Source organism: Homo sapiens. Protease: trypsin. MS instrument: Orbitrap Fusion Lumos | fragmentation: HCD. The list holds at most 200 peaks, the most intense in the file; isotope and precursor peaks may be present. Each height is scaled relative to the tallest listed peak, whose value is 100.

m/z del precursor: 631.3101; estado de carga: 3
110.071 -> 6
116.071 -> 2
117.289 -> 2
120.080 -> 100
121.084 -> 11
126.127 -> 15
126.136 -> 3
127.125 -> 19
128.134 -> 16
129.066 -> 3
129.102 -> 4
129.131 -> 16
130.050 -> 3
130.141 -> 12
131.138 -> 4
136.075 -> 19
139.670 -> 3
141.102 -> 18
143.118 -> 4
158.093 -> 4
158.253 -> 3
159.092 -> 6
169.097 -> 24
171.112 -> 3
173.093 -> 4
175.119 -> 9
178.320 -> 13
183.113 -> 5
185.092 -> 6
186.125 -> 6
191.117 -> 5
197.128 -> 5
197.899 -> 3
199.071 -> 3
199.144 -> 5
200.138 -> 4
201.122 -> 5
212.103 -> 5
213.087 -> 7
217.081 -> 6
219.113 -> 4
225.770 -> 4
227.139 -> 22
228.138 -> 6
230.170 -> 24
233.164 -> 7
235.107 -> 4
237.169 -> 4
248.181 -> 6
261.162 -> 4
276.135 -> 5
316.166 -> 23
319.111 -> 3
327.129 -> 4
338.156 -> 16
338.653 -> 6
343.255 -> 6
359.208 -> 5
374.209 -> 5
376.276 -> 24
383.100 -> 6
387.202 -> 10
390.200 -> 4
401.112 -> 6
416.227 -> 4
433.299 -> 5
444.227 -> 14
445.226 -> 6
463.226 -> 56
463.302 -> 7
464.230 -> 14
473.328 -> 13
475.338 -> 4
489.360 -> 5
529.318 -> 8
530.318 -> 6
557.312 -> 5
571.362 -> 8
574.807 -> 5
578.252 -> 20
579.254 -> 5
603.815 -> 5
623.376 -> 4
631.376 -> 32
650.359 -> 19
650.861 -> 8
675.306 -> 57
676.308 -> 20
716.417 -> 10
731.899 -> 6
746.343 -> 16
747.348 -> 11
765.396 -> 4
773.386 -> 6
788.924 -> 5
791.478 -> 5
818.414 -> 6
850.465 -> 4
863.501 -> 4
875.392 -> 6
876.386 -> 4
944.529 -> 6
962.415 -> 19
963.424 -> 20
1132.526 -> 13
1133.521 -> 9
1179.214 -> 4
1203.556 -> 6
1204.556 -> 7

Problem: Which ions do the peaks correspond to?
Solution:
120.080,Imm-F
121.084,Imm-F isotope
126.127,tag reporter
126.136,tag reporter
127.125,tag reporter
128.134,tag reporter
129.066,AG internal
129.131,tag reporter
130.141,tag reporter
131.138,tag reporter
141.102,PA-CO internal
143.118,GL-CO internal
158.093,y1-NH3
169.097,PA internal
171.112,GL internal
175.119,y1
183.113,LS-H2O internal
185.092,PD-CO internal
191.117,AF-CO internal
199.071,SE-H2O internal
199.144,a2
201.122,LS internal
213.087,PD internal
217.081,SE internal
219.113,AF internal
227.139,b2
233.164,LF-CO internal
261.162,LF internal
276.135,FAG internal
316.166,FPA internal
327.129,PDGG internal
338.156,y7++
374.209,b3
387.202,PAFA internal
444.227,PAFAG internal
445.226,PAFAG internal isotope
463.226,y5
464.230,y5 isotope
557.312,PAFAGL internal
578.252,y6
579.254,y6 isotope
675.306,y7
676.308,y7 isotope
746.343,y8
747.348,y8 isotope
875.392,y9
962.415,y10
963.424,y10 isotope
1132.526,y12
1133.521,y12 isotope
1203.556,y13
1204.556,y13 isotope

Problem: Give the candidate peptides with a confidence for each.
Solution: [+42.0106]-ALFPAFAGLSEAPDGGSSR (confidence 0.99)

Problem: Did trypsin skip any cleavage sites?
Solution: Missed sites: 0.

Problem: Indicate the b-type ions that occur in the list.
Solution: b2 and b3.

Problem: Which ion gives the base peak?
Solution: At m/z 120.080: Imm-F, corresponding to the immonium ion of phenylalanine.

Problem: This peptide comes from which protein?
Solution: Nuclear exosome regulator NRDE2 (NRDE2, Q9H7Z3), residues 2 to 20.